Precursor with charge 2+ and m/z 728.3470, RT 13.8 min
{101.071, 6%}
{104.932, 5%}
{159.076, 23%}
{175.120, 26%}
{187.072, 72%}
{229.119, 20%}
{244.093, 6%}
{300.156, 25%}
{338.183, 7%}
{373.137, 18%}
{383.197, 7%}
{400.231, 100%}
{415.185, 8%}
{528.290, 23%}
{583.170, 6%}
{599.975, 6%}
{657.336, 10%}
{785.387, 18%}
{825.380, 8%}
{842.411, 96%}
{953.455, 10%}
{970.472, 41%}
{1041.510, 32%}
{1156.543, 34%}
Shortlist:
* GEIDAQGQEQPQR | firm
PTMs: none
Precursor mass error: +3.1 ppm
Share of listed intensity explained: 89%
Bonds covered: 10 of 12
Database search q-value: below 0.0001
Measured neutral mass: 1454.679 Da
Residues whose order the peaks leave open: G1-E2, P11-Q12
Matched peaks:
{101.071, 6%} "Q immonium"
{104.932, 5%} "?"
{159.076, 23%} "a2"
{175.120, 26%} "y1"
{187.072, 72%} "b2"
{229.119, 20%} "ID internal"
{244.093, 6%} "?"
{300.156, 25%} "b3"
{338.183, 7%} "?"
{373.137, 18%} "?"
{383.197, 7%} "?"
{400.231, 100%} "y3"
{415.185, 8%} "b4"
{528.290, 23%} "y4"
{583.170, 6%} "?"
{599.975, 6%} "?"
{657.336, 10%} "y5"
{785.387, 18%} "y6"
{825.380, 8%} "y7-NH3"
{842.411, 96%} "y7"
{953.455, 10%} "?"
{970.472, 41%} "y8"
{1041.510, 32%} "y9"
{1156.543, 34%} "y10"

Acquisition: Species: Paracoccus denitrificans PD1222. Recorded for this sample: strain: PD1222; material: cells; time: mid-exponential phase; extract: SDS lysate, tryptic peptides (SP3). The proteins underwent trypsin digestion. Measurements were performed with Q Exactive as the instrument.